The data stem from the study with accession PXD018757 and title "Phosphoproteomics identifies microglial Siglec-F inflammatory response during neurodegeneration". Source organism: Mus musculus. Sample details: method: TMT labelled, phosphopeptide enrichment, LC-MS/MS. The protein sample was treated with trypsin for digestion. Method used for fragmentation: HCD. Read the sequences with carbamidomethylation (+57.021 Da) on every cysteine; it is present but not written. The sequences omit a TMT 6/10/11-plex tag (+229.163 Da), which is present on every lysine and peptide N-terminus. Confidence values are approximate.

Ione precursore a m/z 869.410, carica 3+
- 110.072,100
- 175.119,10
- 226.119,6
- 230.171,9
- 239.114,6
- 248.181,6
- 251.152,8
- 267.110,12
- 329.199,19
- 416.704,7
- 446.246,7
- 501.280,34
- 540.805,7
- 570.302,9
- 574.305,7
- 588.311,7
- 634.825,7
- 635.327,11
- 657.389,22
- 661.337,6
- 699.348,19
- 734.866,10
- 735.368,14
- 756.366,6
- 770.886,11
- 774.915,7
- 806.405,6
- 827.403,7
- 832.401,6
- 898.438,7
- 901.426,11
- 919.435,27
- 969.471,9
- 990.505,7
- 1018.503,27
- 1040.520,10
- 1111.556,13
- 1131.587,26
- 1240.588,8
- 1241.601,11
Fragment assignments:
175.119 → y1+
501.280 → y5+
446.246 → b2+
574.305 → b3+
661.337 → b4+
832.401 → b6+
919.435 → b7+
1018.503 → b8+
1131.587 → b9+
634.825 → b10++
699.348 → b11++
734.866 → b12++
570.302 → y6-H3PO4+
756.366 → y8-H3PO4+
827.403 → y9-H3PO4+
898.438 → y10-H3PO4+
969.471 → y11-H3PO4+
1040.520 → y12-H3PO4+
1111.556 → y13-H3PO4+
1240.588 → y14-H3PO4+
901.426 → b7-H2O+
990.505 → a8+
226.119 → internal PAG
239.114 → internal HE-CO
251.152 → internal LH
267.110 → internal HE
110.072 → immonium H
230.171 → whole tag
735.368 → b12++ iso1
1241.601 → y14-H3PO4+ iso1
Peptide: SEQSNGSVLHEAAAAAADS[Phospho]PAGTR
Certainty: near certain
Modified residues: phosphorylation on S19 | Calculated mass: 2605.1972 Da | Explained intensity: 81% | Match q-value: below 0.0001 | Taxon: Mus musculus | Measured neutral mass: 2605.208 Da | Order not fixed by the main ion series: S1-E2, N5-G6, A13-S19, P20-T23